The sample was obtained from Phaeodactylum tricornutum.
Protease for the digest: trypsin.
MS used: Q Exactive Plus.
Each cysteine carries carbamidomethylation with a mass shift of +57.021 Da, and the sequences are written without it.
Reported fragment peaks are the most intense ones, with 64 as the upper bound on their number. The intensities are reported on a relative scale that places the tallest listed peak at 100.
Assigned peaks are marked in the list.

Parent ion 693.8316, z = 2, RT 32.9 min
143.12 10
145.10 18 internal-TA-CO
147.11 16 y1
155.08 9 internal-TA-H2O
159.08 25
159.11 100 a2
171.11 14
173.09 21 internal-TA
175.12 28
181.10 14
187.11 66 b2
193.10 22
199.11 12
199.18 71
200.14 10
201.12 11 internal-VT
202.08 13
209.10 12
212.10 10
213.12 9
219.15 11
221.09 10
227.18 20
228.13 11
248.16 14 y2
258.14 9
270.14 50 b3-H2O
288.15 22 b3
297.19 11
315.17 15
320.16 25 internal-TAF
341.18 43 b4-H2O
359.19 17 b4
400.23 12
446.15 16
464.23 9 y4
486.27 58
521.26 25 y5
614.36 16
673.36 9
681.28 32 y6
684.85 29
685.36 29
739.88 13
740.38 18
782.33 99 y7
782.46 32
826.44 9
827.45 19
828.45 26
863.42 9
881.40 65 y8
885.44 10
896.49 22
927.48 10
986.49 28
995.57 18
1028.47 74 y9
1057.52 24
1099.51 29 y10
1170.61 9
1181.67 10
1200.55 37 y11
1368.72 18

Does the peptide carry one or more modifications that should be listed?
The answer is no.

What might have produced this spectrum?
SVTAFVTCGSETK
Reliability: firm

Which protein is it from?
Glucosidase 2 subunit beta (PHATR_54169, B5Y4U7), residues 757 to 769.

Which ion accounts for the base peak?
m/z 159.11 is due to a2, that is, the first 2 residues (SV), charge 1+, minus CO.